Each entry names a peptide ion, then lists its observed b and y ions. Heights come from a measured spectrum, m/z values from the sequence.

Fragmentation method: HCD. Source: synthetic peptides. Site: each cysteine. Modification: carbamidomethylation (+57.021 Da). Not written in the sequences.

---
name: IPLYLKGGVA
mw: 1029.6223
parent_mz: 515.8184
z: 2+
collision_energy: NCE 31
peakList:
  189.123: 0.010  # y2
  211.144: 0.320  # b2
  324.228: 0.030  # b3
  431.261: 0.120  # y5
  459.276: 1.000  # y9++
  487.292: 0.050  # b4
  544.345: 0.150  # y6
  707.409: 0.370  # y7
  820.493: 0.190  # y8
  917.545: 0.090  # y9

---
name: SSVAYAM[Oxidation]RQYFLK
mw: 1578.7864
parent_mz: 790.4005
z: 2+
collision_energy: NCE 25
peakList:
  147.113: 1.000  # y1
  260.197: 0.924  # y2
  274.140: 0.342  # b3
  345.177: 0.392  # b4
  407.265: 0.418  # y3
  536.784: 0.114  # y8++
  570.329: 0.228  # y4
  587.271: 0.785  # b10++
  618.316: 0.190  # y9++
  653.834: 0.494  # y10++
  660.806: 0.583  # b11++
  703.368: 0.228  # y11++
  717.348: 0.177  # b12++
  1001.524: 0.165  # y7
  1010.472: 0.215  # b9
  1072.561: 0.443  # y8
  1173.536: 0.671  # b10
  1235.624: 0.228  # y9
  1306.661: 0.329  # y10
  1320.604: 0.987  # b11
  1433.688: 0.734  # b12

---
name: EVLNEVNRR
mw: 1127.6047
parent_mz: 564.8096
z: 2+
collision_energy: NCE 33
peakList:
  175.119: 0.570  # y1
  229.118: 0.740  # b2
  272.669: 0.150  # y4++
  331.220: 0.030  # y2
  337.191: 0.110  # y5++
  342.202: 0.090  # b3
  394.212: 0.190  # y6++
  445.263: 0.070  # y3
  450.754: 0.640  # y7++
  456.245: 0.100  # b4
  500.288: 1.000  # y8++
  544.331: 0.200  # y4
  585.288: 0.120  # b5
  673.374: 0.090  # y5
  684.356: 0.030  # b6
  787.417: 0.230  # y6
  900.501: 0.200  # y7
  954.500: 0.300  # b8

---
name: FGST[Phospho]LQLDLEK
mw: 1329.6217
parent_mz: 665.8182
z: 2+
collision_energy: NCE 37
peakList:
  147.113: 1.000  # y1
  205.097: 0.950  # b2
  276.155: 0.320  # y2
  292.129: 0.130  # b3
  389.239: 0.440  # y3
  504.266: 0.570  # y4
  617.350: 0.780  # y5
  745.409: 0.740  # y6
  858.493: 0.770  # y7

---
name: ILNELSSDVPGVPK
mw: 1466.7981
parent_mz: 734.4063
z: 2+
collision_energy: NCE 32
peakList:
  147.113: 0.060  # y1
  227.175: 0.320  # b2
  244.166: 1.000  # y2
  341.218: 0.230  # b3
  343.234: 0.030  # y3
  400.255: 0.030  # y4
  470.261: 0.330  # b4
  497.308: 1.000  # y5
  583.345: 0.050  # b5
  596.377: 0.190  # y6
  670.377: 0.020  # b6
  711.404: 0.070  # y7
  798.436: 0.200  # y8
  872.436: 0.040  # b8
  885.468: 0.620  # y9
  971.504: 0.030  # b9
  998.552: 0.280  # y10
  1125.579: 0.020  # b11
  1127.594: 0.100  # y11
  1241.637: 0.180  # y12
  1354.721: 0.020  # y13

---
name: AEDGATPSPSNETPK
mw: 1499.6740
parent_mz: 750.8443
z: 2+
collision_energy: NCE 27
peakList:
  201.087: 0.070  # b2
  244.166: 0.060  # y2
  316.114: 0.050  # b3
  345.213: 0.020  # y3
  373.135: 0.040  # b4
  444.173: 0.090  # b5
  478.738: 0.060  # y9++
  529.262: 0.070  # y10++
  545.220: 0.200  # b6
  650.804: 0.020  # y13++
  729.305: 0.020  # b8
  772.384: 0.100  # y7
  859.416: 0.040  # y8
  956.468: 1.000  # y9
  1057.516: 0.230  # y10
  1128.553: 0.030  # y11
  1185.575: 0.030  # y12
  1257.523: 0.010  # b13
  1300.602: 0.040  # y13

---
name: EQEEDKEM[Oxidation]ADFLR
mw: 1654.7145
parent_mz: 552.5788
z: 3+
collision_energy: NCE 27
peakList:
  175.119: 0.080  # y1
  218.139: 0.010  # y3++
  258.108: 0.120  # b2
  275.653: 0.010  # y4++
  288.203: 0.070  # y2
  311.171: 0.020  # y5++
  384.689: 0.060  # y6++
  435.271: 0.280  # y3
  449.210: 0.030  # y7++
  513.258: 0.330  # y8++
  550.298: 0.300  # y4
  570.771: 0.750  # y9++
  621.336: 0.310  # y5
  635.293: 0.560  # y10++
  699.814: 1.000  # y11++
  763.843: 0.010  # y12++
  768.371: 0.070  # y6
  897.413: 0.060  # y7

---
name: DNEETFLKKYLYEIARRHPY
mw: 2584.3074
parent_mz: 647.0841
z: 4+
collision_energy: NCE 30
peakList:
  182.081: 0.034  # y1
  230.077: 0.506  # b2
  279.134: 0.069  # y2
  359.120: 0.103  # b3
  416.193: 0.023  # y3
  456.762: 0.138  # y7++
  488.162: 0.023  # b4
  494.261: 0.034  # y11+++
  521.283: 0.080  # y8++
  536.960: 0.115  # y12+++
  579.658: 0.115  # y13+++
  602.815: 0.448  # y9++
  617.353: 0.126  # y14+++
  634.812: 0.034  # b10++
  659.357: 0.460  # y10++
  666.375: 0.264  # y15+++
  700.058: 0.736  # y16+++
  740.888: 0.517  # y11++
  743.072: 0.689  # y17+++
  786.086: 1.000  # y18+++
  804.936: 0.287  # y12++
  824.101: 0.046  # y19+++
  868.983: 0.161  # y13++
  925.525: 0.080  # y14++
  999.060: 0.046  # y15++
  1049.583: 0.034  # y16++

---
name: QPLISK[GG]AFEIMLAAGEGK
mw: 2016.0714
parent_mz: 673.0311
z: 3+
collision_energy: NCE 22
peakList:
  204.134: 0.160  # y2
  323.182: 0.060  # y7++
  333.177: 0.050  # y3
  388.702: 0.140  # y8++
  390.198: 0.410  # y4
  445.244: 0.130  # y9++
  461.235: 0.420  # y5
  500.285: 0.060  # b8++
  509.766: 0.050  # y10++
  532.273: 0.980  # y6
  564.806: 0.100  # b9++
  583.300: 0.070  # y11++
  621.348: 0.150  # b10++
  645.357: 0.990  # y7
  686.868: 0.110  # b11++
  739.887: 0.060  # y13++
  776.397: 1.000  # y8
  778.929: 0.090  # b13++
  783.403: 0.470  # y14++
  814.447: 0.060  # b14++
  839.945: 0.110  # y15++
  889.481: 0.460  # y9
  1018.524: 0.230  # y10
  1165.592: 0.050  # y11

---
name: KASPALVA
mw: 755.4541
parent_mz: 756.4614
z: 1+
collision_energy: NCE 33
peakList:
  200.139: 0.130  # b2
  287.171: 0.420  # b3
  302.207: 0.080  # y3
  384.224: 0.060  # b4
  455.261: 0.330  # b5
  470.297: 0.690  # y5
  557.329: 0.160  # y6
  568.345: 1.000  # b6
  628.366: 0.070  # y7
  667.414: 0.950  # b7

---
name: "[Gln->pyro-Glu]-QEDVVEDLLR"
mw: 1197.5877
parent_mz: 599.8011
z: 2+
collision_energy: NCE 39
peakList:
  175.119: 0.350  # y1
  241.082: 0.280  # b2
  288.203: 0.110  # y2
  356.109: 0.440  # b3
  401.287: 0.470  # y3
  455.177: 0.130  # b4
  516.314: 0.310  # y4
  554.246: 0.020  # b5
  645.357: 0.780  # y5
  744.425: 1.000  # y6
  843.493: 0.050  # y7
  958.520: 0.030  # y8

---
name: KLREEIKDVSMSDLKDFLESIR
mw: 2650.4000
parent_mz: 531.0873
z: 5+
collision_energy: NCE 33
peakList:
  175.119: 0.410  # y1
  188.121: 0.030  # y3++
  242.186: 0.110  # b2
  288.203: 0.110  # y2
  338.198: 0.020  # b8+++
  375.235: 0.650  # y3
  385.232: 0.120  # b6++
  400.231: 0.040  # b10+++
  449.279: 0.080  # b7++
  472.922: 0.020  # b12+++
  485.250: 0.020  # y12+++
  504.278: 1.000  # y4
  506.793: 0.140  # b8++
  511.264: 0.030  # b13+++
  556.327: 0.120  # b9++
  560.822: 0.160  # y9++
  591.657: 0.030  # b15+++
  599.843: 0.230  # b10++
  617.362: 0.190  # y5
  618.335: 0.190  # y10++
  630.000: 0.190  # b16+++
  656.373: 0.080  # b5
  661.851: 0.350  # y11++
  665.363: 0.100  # b11++
  679.022: 0.160  # b17+++
  708.879: 0.120  # b12++
  727.371: 0.190  # y12++
  764.430: 0.200  # y6
  766.393: 0.170  # b13++
  769.457: 0.080  # b6
  770.887: 0.070  # y13++
  822.935: 0.090  # b14++
  879.457: 0.350  # y7
  944.496: 0.040  # b16++
  1007.552: 0.070  # y8

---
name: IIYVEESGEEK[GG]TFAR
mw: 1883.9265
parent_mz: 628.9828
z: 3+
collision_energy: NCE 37
peakList:
  175.119: 0.300  # y1
  227.175: 0.480  # b2
  246.156: 0.200  # y2
  368.709: 0.010  # y5++
  390.239: 0.080  # b3
  393.224: 0.270  # y3
  433.230: 0.010  # y6++
  494.272: 0.620  # y4
  497.751: 0.020  # y7++
  526.262: 0.030  # y8++
  569.778: 0.090  # y9++
  698.821: 0.030  # y11++
  736.410: 0.450  # y5
  865.453: 0.500  # y6
  994.495: 0.230  # y7
  1051.517: 0.660  # y8
  1138.549: 1.000  # y9
  1267.591: 0.520  # y10
  1396.634: 0.600  # y11
  1495.702: 0.080  # y12

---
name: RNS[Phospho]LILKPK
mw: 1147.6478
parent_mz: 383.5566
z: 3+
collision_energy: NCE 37
peakList:
  147.113: 0.140  # y1
  244.166: 1.000  # y2
  271.151: 0.780  # b2
  372.261: 0.130  # y3
  438.150: 0.020  # b3
  453.252: 0.600  # b7++
  485.345: 0.120  # y4
  598.429: 0.030  # y5